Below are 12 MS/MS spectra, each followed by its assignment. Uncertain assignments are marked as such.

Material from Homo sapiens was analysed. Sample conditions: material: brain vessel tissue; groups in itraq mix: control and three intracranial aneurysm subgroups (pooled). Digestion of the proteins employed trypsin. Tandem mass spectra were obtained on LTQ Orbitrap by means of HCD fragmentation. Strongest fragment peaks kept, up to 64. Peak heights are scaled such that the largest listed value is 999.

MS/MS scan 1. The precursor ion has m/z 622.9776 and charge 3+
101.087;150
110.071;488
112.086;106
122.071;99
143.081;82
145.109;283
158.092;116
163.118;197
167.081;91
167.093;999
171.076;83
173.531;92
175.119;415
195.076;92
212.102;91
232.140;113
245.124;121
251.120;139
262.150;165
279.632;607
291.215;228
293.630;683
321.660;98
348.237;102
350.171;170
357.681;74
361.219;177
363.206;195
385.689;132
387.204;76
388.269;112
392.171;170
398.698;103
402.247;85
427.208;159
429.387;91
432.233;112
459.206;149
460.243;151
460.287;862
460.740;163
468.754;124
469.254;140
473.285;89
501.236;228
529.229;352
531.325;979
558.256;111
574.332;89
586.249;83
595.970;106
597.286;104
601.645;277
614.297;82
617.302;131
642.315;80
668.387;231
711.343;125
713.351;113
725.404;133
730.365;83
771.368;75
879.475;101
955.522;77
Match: [+144.1021]-SC[+57.0215]HLAM[+15.9949]APNH[+57.0215]AVVSR [0.70]
Annotation: Imm-H = 110.07, Imm-R-NH3 = 112.09, tag ion = 145.11, y1-NH3 = 158.09, y1 = 175.12, int(PN) = 212.10, b1 = 232.14, y2-NH3 = 245.12, y2 = 262.15, b4++ = 321.66, y3 = 361.22, y6++ = 363.21, b2 = 392.17, y8-NH3++ = 460.24, y4 = 460.29, y8-NH3++ isotope = 460.74, y8++ = 468.75, y8++ isotope = 469.25, a3 = 501.24, b3 = 529.23, y5 = 531.33, parent-CH4SO+++ = 601.65, parent-NH3+++ = 617.30, b4 = 642.32, b5 = 713.35, y6 = 725.40

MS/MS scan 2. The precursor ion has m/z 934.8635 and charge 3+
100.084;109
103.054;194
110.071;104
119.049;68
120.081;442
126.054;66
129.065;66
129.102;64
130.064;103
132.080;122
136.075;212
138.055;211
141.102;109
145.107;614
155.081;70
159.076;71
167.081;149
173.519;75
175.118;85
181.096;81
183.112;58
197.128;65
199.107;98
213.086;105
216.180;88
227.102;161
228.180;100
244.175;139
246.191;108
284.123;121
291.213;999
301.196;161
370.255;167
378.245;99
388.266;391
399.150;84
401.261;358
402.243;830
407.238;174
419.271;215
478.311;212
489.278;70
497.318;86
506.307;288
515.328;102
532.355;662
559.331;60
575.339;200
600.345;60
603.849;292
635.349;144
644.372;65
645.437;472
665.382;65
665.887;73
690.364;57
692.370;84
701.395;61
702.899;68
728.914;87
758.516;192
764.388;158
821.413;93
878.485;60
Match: [+144.1021]-VYVEE[+57.0215]LK[+144.1021]PTPEGDLEILLQK[+144.1021] [0.35]; else [+144.1021]-VYVE[+57.0215]ELK[+144.1021]PTPEGDLEILLQK[+144.1021] [0.10]; else [+144.1021]-VYVEELK[+144.1021]PTPEGDLE[+57.0215]ILLQK[+144.1021] [0.10]; else [+144.1021]-VYVEELK[+144.1021]PTPE[+57.0215]GDLEILLQK[+144.1021] [0.05]
The site of the modification is ambiguous.
Annotation, taking the likeliest candidate: Imm-Y = 136.08, int(PT-H2O) = 181.10, int(PT) = 199.11, a1 = 216.18, int(PE) = 227.10, b1 = 244.18, int(PEG) = 284.12, y1 = 291.21, int(K[+144.1021]P) = 370.26, int(PEGD) = 399.15, y2-H2O = 401.26, y2-NH3 = 402.24, b2 = 407.24, y2 = 419.27, a3 = 478.31, b3 = 506.31, y3-NH3 = 515.33, y3 = 532.36, b7++ = 603.85, b4 = 635.35, y4 = 645.44, int(EE[+57.0215]LK[+144.1021]) = 701.40, b9++ = 702.90, y5 = 758.52, b5 = 821.41

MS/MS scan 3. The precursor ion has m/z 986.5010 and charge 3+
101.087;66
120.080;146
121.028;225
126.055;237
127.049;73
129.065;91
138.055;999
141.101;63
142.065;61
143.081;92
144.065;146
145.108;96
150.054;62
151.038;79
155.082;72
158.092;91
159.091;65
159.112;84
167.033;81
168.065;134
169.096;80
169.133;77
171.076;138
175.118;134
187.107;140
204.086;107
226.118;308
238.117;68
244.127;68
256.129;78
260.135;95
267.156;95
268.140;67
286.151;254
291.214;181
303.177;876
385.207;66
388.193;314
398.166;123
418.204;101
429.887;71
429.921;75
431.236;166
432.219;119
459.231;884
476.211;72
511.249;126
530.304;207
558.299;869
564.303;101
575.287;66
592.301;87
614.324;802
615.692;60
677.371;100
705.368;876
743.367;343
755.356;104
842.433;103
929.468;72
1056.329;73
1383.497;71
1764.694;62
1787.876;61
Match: [+144.1021]-DQAVFPQN[+0.9840]GLVVSSVDVQSVEPVDQR [0.80]
Annotation: Imm-F = 120.08, tag ion = 145.11, y1-NH3 = 158.09, int(VS-CO) = 159.11, int(VS-H2O) = 169.10, y1 = 175.12, int(VS) = 187.11, int(PQ) = 226.12, b1 = 260.14, y2-NH3 = 286.15, y2 = 303.18, int(N[+0.9840]GLV) = 385.21, b2 = 388.19, int(PQN[+0.9840]G) = 398.17, y3 = 418.20, a3 = 431.24, b3 = 459.23, int(PQN[+0.9840]GL) = 511.25, a4 = 530.30, b4 = 558.30, y5 = 614.32, a5 = 677.37, b5 = 705.37, y6 = 743.37, y7 = 842.43, y8 = 929.47

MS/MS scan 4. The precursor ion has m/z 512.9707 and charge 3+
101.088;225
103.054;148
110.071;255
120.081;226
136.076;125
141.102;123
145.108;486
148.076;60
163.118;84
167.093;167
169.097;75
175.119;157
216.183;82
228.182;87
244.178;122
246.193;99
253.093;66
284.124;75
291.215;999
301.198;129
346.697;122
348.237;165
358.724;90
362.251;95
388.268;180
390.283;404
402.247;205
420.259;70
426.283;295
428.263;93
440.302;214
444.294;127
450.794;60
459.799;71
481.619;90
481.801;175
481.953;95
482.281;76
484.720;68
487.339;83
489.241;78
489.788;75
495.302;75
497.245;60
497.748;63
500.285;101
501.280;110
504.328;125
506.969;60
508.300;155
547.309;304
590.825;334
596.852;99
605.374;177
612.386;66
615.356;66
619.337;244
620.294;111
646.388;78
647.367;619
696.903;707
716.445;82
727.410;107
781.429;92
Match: [+144.1021]-TVTISK[+144.1021]PC[+71.0371]GK[+144.1021] [0.40]; else [+144.1021]-VFLVTGGNSGIGK[+144.1021] [0.10]
More than one peptide fits the precursor and some of the fragments.
Annotation, taking the likeliest candidate: tag ion = 145.11, y1 = 291.22, y2 = 348.24, b3-H2O = 428.26, b6-H2O++ = 450.79, b6++ = 459.80, y6++ = 489.79, parent-H2O+++ = 506.97, y8++ = 596.85, y4 = 619.34, b5 = 646.39

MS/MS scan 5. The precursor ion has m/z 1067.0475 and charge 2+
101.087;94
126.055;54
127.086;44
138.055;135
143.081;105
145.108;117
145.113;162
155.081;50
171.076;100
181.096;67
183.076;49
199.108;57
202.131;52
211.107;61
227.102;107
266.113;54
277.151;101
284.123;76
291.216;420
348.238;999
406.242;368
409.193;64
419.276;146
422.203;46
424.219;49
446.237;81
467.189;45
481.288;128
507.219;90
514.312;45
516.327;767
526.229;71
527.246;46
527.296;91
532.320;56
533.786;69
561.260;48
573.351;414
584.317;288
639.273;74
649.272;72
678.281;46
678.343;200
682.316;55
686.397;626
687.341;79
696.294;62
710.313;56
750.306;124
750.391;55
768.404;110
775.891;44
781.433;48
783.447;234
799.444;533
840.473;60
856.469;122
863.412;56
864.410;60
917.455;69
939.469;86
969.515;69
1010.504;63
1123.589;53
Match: [+144.1021]-VGP[+15.9949]P[+15.9949]GPSGNAGPP[+15.9949]GP[+15.9949]P[+15.9949]GPAGK[+144.1021] [0.70]
Annotation: int(GP-CO) = 127.09, int(GP[+15.9949]-CO) = 143.08, int(GP) = 155.08, int(GP[+15.9949]) = 171.08, int(P[+15.9949]P[+15.9949]-CO) = 199.11, int(PP[+15.9949]) = 211.11, int(P[+15.9949]P[+15.9949]) = 227.10, int(GP[+15.9949]P[+15.9949]) = 284.12, y1 = 291.22, y2 = 348.24, y3 = 419.28, y4 = 516.33, int(P[+15.9949]GPSGN) = 526.23, b4 = 527.30, y10++ = 533.79, y5 = 573.35, b5 = 584.32, y6 = 686.40, b7-H2O = 750.39, b7 = 768.40, y7 = 799.44, y8 = 856.47, b9 = 939.47, y9 = 969.52, b10 = 1010.50, y11 = 1123.59

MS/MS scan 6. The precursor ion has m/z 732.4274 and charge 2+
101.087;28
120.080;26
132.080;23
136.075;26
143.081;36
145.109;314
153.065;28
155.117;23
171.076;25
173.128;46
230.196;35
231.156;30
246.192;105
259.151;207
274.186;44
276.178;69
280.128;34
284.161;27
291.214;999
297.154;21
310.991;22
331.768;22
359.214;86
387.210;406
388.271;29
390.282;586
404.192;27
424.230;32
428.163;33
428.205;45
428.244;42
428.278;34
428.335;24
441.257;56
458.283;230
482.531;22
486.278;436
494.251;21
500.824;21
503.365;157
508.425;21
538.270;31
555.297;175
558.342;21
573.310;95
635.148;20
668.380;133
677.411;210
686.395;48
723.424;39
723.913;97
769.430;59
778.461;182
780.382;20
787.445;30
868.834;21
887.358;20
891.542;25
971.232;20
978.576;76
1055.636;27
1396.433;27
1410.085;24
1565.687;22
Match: [+144.1021]-NQVSLTC[+71.0371]LVK[+144.1021] [0.90]
Modified residues: an iTRAQ 4-plex tag on the N-terminus, propionamide on C7 and an iTRAQ 4-plex tag on K10
Annotation: tag ion = 145.11, a1 = 231.16, b1 = 259.15, y1-NH3 = 274.19, y1 = 291.21, a2 = 359.21, b2 = 387.21, y2 = 390.28, a3 = 458.28, b3 = 486.28, y3 = 503.37, b4-H2O = 555.30, b4 = 573.31, b5-H2O = 668.38, y4 = 677.41, b5 = 686.40, parent-H2O++ = 723.42, parent-NH3++ = 723.91, b6-H2O = 769.43, y5 = 778.46, b6 = 787.45, y6 = 891.54, y7 = 978.58

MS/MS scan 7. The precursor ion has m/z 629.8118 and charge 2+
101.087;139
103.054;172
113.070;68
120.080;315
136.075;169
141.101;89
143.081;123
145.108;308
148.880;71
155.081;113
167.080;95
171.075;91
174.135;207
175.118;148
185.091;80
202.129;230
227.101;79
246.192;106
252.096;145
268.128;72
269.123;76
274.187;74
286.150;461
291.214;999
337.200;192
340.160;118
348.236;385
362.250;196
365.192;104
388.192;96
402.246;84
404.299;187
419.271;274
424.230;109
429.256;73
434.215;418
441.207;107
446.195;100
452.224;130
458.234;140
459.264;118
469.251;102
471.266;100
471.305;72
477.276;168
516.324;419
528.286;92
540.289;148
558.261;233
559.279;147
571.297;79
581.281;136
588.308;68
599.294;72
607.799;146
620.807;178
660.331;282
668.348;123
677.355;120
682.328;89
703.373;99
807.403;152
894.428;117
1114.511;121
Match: [+144.1021]-GYSFTTTAE[-18.0106]R [0.90]
Modified residues: an iTRAQ 4-plex tag on the N-terminus and dehydration on E9
Annotation: Imm-F = 120.08, Imm-Y = 136.08, tag ion = 145.11, a1 = 174.14, y1 = 175.12, b1 = 202.13, y2-NH3 = 269.12, y2 = 286.15, a2 = 337.20, y3-NH3 = 340.16, b2 = 365.19, a3 = 424.23, b3-H2O = 434.22, y4-NH3 = 441.21, b3 = 452.22, y4 = 458.23, y5 = 559.28, a4 = 571.30, b4-H2O = 581.28, b4 = 599.29, parent-H2O++ = 620.81, y6 = 660.33, b5-H2O = 682.33, y7 = 807.40, y8 = 894.43

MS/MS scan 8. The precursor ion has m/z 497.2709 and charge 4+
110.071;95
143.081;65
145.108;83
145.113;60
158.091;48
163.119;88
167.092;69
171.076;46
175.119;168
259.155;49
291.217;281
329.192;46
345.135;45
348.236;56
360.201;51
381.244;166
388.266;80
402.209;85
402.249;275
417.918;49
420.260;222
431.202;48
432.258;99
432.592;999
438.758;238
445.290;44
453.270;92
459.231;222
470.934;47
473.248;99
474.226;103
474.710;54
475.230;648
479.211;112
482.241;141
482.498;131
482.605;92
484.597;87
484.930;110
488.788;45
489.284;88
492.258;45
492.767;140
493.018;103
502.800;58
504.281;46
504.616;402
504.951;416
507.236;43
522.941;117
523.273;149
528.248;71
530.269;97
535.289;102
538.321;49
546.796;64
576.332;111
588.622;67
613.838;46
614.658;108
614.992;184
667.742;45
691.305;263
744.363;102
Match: [+144.1021]-GTGN[+0.9840]TDTK[+144.1021]K[+144.1021]DDEK[+144.1021] [0.85]; else [+144.1021]-GTGNTDTK[+144.1021]K[+144.1021]DDEK[+144.1021] selected as M+1 [0.10]
The 1 Da shift has two readings: isotope or deamidation.
Modified residues: an iTRAQ 4-plex tag on the N-terminus, deamidation on N4, an iTRAQ 4-plex tag on K8, an iTRAQ 4-plex tag on K9 and an iTRAQ 4-plex tag on K13
Annotation, taking the likeliest candidate: y1 = 291.22, b3 = 360.20, y2-H2O = 402.25, y2 = 420.26, y7+++ = 432.59, y8+++ = 470.93, b4 = 475.23, b10+++ = 484.60, b10+++ isotope = 484.93, int(DTK[+144.1021]) = 489.28, parent-H2O++++ = 492.77, parent-NH3++++ = 493.02, y9+++ = 504.62, y9+++ isotope = 504.95, b11+++ = 522.94, b11+++ isotope = 523.27, y3 = 535.29, b6 = 691.31

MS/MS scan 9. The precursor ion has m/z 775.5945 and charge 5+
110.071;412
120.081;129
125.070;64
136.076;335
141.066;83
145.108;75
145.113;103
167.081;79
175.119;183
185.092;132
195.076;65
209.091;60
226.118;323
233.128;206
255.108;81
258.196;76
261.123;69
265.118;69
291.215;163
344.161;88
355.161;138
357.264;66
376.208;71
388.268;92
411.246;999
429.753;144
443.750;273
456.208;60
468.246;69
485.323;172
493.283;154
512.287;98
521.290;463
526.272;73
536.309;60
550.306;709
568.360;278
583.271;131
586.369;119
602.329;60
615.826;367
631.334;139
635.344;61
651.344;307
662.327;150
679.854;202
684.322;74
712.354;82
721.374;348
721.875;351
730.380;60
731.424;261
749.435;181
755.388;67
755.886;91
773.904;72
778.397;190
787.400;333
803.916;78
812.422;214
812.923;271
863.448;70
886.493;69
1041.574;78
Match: [+144.1021]-IVQTYHVNMAGTNPYTTITPQEIN[+0.9840]GK[+144.1021]WDHVR selected as M+1 [0.90]
Modified residues: an iTRAQ 4-plex tag on the N-terminus, deamidation on N24 and an iTRAQ 4-plex tag on K26
Annotation: Imm-H = 110.07, Imm-Y = 136.08, tag ion = 145.11, y1 = 175.12, int(PQ) = 226.12, int(PY-CO) = 233.13, b1 = 258.20, int(PY) = 261.12, int(TY) = 265.12, int(PQE) = 355.16, b2 = 357.26, y3 = 411.25, b6++ = 443.75, int(TPQE) = 456.21, int(PQEI) = 468.25, b3 = 485.32, b7++ = 493.28, y7-H2O++ = 512.29, y7++ = 521.29, y4 = 526.27, b8++ = 550.31, b4-H2O = 568.36, int(PQEIN[+0.9840]) = 583.27, b4 = 586.37, b9++ = 615.83, int(N[+0.9840]GK[+144.1021]W) = 631.33, y9++ = 635.34, b10++ = 651.34, b11++ = 679.85, y5 = 712.35, b12-H2O++ = 721.37, b12-H2O++ isotope = 721.88, b12++ = 730.38, b5-H2O = 731.42, b5 = 749.44, y11-NH3++ = 755.39, y11-NH3++ isotope = 755.89, b13-H2O++ = 778.40, b13++ = 787.40, y12-NH3++ = 803.92, y12++ = 812.42, y12++ isotope = 812.92, b6 = 886.49, y7 = 1041.57

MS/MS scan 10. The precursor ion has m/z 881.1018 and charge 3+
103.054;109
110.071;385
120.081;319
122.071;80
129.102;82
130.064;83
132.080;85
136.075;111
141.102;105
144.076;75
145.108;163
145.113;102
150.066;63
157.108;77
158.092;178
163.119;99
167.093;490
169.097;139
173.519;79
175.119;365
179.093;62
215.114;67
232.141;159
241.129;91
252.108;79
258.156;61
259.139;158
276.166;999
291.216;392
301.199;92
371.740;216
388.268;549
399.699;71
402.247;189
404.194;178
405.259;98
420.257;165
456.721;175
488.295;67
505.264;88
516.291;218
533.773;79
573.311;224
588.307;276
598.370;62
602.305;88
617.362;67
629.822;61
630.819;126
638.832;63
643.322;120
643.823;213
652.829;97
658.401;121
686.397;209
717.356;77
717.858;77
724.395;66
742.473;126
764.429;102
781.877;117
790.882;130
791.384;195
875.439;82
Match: [+144.1021]-VSGQGLH[+57.0215]EGHTFEPAEFIIDTR [0.50]; else [+144.1021]-VSGQGLHE[+57.0215]GHTFEPAEFIIDTR [0.15]; else [+144.1021]-VSGQGLHEGH[+57.0215]TFEPAEFIIDTR [0.05]
The site of the modification is ambiguous.
Annotation, taking the likeliest candidate: Imm-H = 110.07, Imm-F = 120.08, int(PA-CO) = 141.10, tag ion = 145.11, y1-H2O = 157.11, y1-NH3 = 158.09, int(PA) = 169.10, y1 = 175.12, y2-H2O = 258.16, y2-NH3 = 259.14, y2 = 276.17, a4 = 488.30, b8++ = 505.26, b4 = 516.29, b9++ = 533.77, b5 = 573.31, b10++ = 602.31, y5 = 617.36, b11-H2O++ = 643.82, b11++ = 652.83, a6 = 658.40, b6 = 686.40, b12-H2O++ = 717.36, b12-H2O++ isotope = 717.86, y6 = 764.43, b13-H2O++ = 781.88, b13++ = 790.88, b13++ isotope = 791.38, parent-NH3+++ = 875.44

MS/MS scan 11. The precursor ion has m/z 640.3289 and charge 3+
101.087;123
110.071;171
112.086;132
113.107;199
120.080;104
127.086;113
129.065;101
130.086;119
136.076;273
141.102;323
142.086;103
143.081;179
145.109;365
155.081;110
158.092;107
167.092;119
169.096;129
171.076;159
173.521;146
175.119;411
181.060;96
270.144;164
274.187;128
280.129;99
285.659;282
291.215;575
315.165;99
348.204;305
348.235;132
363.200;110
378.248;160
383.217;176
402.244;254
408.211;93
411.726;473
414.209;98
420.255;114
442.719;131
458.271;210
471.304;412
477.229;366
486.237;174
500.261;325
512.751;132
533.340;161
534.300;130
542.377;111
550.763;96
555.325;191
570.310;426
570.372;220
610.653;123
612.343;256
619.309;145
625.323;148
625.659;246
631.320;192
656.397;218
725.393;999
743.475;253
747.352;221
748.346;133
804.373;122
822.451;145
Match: [+144.1021]-GDQGLPGDRGPP[+15.9949]GPP[+15.9949]GIR [0.40]
Annotation: Imm-R-NH3 = 112.09, tag ion = 145.11, y1-NH3 = 158.09, y1 = 175.12, y7++ = 363.20, y8++ = 411.73, y4 = 458.27, y5 = 555.33, y6 = 612.34, y7 = 725.39, y8 = 822.45

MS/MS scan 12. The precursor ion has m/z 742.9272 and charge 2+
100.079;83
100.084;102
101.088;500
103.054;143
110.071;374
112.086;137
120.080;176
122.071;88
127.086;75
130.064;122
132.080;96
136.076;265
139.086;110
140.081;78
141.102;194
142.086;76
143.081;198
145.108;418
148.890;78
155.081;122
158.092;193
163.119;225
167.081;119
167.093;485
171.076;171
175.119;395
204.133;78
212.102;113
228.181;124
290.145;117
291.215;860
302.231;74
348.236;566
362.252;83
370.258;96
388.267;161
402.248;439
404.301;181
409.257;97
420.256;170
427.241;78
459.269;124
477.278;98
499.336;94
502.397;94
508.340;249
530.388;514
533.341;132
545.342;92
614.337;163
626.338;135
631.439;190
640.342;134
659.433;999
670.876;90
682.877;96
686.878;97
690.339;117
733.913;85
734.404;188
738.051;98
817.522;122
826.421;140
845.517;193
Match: [+144.1021]-IK[+144.1021]EWYE[+57.0215]K[+144.1021] [0.75]
Annotation: Imm-Y = 136.08, tag ion = 145.11, y1 = 291.22, y2-H2O = 459.27, y2 = 477.28, a2 = 502.40, b2 = 530.39, y6++ = 614.34, a3 = 631.44, y3 = 640.34, b3 = 659.43, a4 = 817.52, y4 = 826.42, b4 = 845.52